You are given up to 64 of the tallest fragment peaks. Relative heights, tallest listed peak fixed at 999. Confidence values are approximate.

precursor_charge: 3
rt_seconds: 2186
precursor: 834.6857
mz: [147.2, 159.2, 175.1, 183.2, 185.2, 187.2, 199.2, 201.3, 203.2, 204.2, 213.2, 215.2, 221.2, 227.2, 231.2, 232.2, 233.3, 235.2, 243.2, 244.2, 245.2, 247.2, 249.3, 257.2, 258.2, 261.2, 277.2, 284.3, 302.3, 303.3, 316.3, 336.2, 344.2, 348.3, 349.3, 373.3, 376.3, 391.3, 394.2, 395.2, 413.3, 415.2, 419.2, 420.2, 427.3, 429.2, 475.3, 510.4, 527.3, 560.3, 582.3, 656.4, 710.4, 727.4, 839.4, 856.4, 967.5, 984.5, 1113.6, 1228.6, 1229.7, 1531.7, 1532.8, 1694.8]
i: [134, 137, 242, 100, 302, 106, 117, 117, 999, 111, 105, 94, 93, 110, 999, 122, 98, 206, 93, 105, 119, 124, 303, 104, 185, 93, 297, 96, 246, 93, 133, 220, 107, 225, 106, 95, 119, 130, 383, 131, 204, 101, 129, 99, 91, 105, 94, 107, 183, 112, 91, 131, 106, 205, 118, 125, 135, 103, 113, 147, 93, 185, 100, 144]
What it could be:
* TEYLAMVYGDMDEQEAENHEK: 99%
Modifications: none; Elemental formula: C105H156N26O41S2; Theoretical neutral mass: 2501.0363 Da; Precursor mass error: -0.4 ppm; Explained intensity: 48%; Cleavages seen: 13 of 20; Species: Apis mellifera; Measured neutral mass: 2501.035 Da
Interpreted peaks: 147.2 = y1, 203.2 = a2, 213.2 = b2-H2O, 231.2 = b2, 258.2 = y2-H2O, 376.3 = b3-H2O, 394.2 = b3, 395.2 = b3+i, 413.3 = y3, 510.4 = y4-NH3, 527.3 = y4, 656.4 = y5, 710.4 = y6-NH3, 727.4 = y6, 856.4 = y7, 967.5 = y8-NH3, 984.5 = y8, 1113.6 = y9, 1228.6 = y10, 1229.7 = y10+i, 1531.7 = y13, 1532.8 = y13+i, 1694.8 = y14

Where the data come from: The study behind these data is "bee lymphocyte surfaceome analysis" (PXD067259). Sample source (organism): Apis mellifera. Conditions of this sample: material: hemocytes; extract: cell-surface tryptic shaving peptides. Proteolytic enzyme: trypsin. The mass spectrometer used was Orbitrap Exploris 240, with HCD as the fragmentation method. Expect fragment mass errors of up to 0.5 m/z.